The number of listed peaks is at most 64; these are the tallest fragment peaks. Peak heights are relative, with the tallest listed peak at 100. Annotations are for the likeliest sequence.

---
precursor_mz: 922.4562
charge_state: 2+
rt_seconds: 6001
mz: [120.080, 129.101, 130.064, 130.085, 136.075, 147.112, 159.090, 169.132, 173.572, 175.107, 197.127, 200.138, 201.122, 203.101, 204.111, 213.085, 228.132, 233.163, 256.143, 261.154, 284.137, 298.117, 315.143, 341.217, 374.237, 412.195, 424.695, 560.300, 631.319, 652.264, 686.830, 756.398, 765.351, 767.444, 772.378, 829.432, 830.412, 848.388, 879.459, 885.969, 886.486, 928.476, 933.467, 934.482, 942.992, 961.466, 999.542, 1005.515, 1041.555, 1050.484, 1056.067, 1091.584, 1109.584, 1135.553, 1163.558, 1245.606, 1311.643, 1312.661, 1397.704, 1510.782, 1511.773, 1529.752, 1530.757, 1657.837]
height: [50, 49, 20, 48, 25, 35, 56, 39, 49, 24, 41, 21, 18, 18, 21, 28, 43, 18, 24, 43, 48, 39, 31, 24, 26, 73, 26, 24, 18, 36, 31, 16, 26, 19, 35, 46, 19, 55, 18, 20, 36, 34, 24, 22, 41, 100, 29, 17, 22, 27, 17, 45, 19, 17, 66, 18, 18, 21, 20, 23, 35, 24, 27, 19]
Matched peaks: 147.112 is y1 +K; 767.444 is y7; 1109.584 is y11; 1311.643 is y13 +SD; 1529.752 is y15 +FA; 1657.837 is y16 +Q; 315.143 is b2 +WQ; 129.101 is y1-18; 130.085 is y1-17; 1091.584 is y11-18; 1511.773 is y15-18; 298.117 is b2-17; 120.080 is Imm-F; 159.090 is Imm-W; 1530.757 is y15 13C
Assignment: WQFASDGGDIGFGVFLK [90%]
PTMs: none | Chemical formula: C88H122N20O24 | Calculated mass: 1842.8941 Da | Share of listed intensity explained: 25% | Bonds covered: 6 of 16 | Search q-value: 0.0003 | Protein match: SEC14-like protein 4 (Sec14l4, Q8R0F9) | Position in protein: 305-321 | Protein's organism: Mus musculus
Probably co-isolated: TTPVIDGHNDLPWQLLNLFNNQLLRPDADLNK [z=4] - 203.101 is b2; 261.154 is y2; 374.237 is y3; 560.300 is y5; 772.378 is y7; 928.476 is y8; 1041.555 is y9; 1050.484 is b10; 1163.558 is b11; 1510.782 is y13

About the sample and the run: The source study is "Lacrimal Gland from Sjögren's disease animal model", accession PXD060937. The sample was taken from Mus musculus. Sample details: material: lacrimal gland; strain: BALB/c; health: healthy control; time: 38 weeks of age; extract: urea lysate, S-Trap tryptic digest. Cleaved with trypsin. Instrument = Orbitrap Fusion ETD; fragmentation = HCD.